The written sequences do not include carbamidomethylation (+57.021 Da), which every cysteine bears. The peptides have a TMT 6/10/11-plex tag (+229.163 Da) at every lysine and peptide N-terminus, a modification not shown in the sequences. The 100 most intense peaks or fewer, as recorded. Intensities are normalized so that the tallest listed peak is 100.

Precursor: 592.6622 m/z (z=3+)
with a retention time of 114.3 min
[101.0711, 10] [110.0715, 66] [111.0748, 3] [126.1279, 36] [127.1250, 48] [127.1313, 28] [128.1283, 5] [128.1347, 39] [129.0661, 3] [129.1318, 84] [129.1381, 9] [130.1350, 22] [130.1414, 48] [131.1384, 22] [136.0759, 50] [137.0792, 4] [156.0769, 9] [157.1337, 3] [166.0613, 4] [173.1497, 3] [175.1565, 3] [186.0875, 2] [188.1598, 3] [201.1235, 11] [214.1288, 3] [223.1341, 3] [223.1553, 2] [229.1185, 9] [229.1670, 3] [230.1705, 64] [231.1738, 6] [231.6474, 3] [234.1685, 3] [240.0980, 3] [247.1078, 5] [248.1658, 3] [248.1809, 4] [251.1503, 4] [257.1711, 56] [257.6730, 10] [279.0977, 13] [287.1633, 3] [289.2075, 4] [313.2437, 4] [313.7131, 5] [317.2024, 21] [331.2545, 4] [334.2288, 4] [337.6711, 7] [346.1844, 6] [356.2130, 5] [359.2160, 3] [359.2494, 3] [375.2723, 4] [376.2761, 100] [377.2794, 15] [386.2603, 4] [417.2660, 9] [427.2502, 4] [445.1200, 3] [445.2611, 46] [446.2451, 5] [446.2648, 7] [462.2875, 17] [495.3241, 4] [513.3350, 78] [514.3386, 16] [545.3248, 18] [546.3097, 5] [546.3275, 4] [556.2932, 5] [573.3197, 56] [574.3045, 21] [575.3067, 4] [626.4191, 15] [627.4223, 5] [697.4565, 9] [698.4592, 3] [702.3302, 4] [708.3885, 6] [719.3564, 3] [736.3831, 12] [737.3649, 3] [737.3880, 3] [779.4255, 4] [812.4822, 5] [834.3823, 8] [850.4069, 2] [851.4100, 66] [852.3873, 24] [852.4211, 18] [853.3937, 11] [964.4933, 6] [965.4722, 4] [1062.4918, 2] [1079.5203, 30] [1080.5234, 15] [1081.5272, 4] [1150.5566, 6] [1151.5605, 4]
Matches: {"SQQYDLN[Deamidated]ALHK": "very strong, 99%"}
Chemical formula: C73[13C]8H128N18[15N]2O24; Share of listed intensity explained: 86%; Bond coverage: 10 of 10; Observed mass: 1774.965 Da; Residues whose order the peaks leave open: none
Assigned peaks: 101.0711 (Q immonium), 110.0715 (H immonium), 111.0748 (H immonium isotope), 126.1279 (reporter), 127.1250 (reporter), 127.1313 (reporter), 128.1283 (reporter), 128.1347 (reporter), 129.1318 (reporter), 129.1381 (reporter), 130.1350 (reporter), 130.1414 (reporter), 131.1384 (reporter), 136.0759 (Y immonium), 137.0792 (Y immonium isotope), 201.1235 (internal-DL-CO), 223.1553 (internal-LH-CO), 229.1185 (internal-DL), 230.1705 (whole tag), 231.1738 (whole tag isotope), 251.1503 (internal-LH), 257.1711 (y2 2+), 257.6730 (y2 2+ isotope), 279.0977 (internal-YD), 289.2075 (a1), 313.7131 (y3 2+), 317.2024 (b1), 359.2494 (y1-NH3), 376.2761 (y1), 377.2794 (y1 isotope), 417.2660 (a2), 427.2502 (b2-H2O), 445.2611 (b2), 446.2648 (b2 isotope), 495.3241 (y2-H2O), 513.3350 (y2), 514.3386 (y2 isotope), 545.3248 (a3), 546.3275 (a3 isotope), 556.2932 (b3-NH3), 573.3197 (b3), 626.4191 (y3), 627.4223 (y3 isotope), 697.4565 (y4), 698.4592 (y4 isotope), 708.3885 (a4), 719.3564 (b4-NH3), 736.3831 (b4), 737.3880 (b4 isotope), 812.4822 (y5), 834.3823 (b5-NH3), 851.4100 (b5), 852.4211 (b5 isotope), 964.4933 (b6), 1062.4918 (b7-NH3), 1079.5203 (b7), 1080.5234 (b7 isotope), 1081.5272 (b7 2nd isotope), 1150.5566 (b8), 1151.5605 (b8 isotope)

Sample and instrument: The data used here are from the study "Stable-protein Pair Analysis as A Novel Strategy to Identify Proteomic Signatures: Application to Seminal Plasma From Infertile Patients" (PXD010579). Organism: Homo sapiens. Protein cleavage by trypsin. The instrument was LTQ Orbitrap Velos, and the fragmentation method was HCD.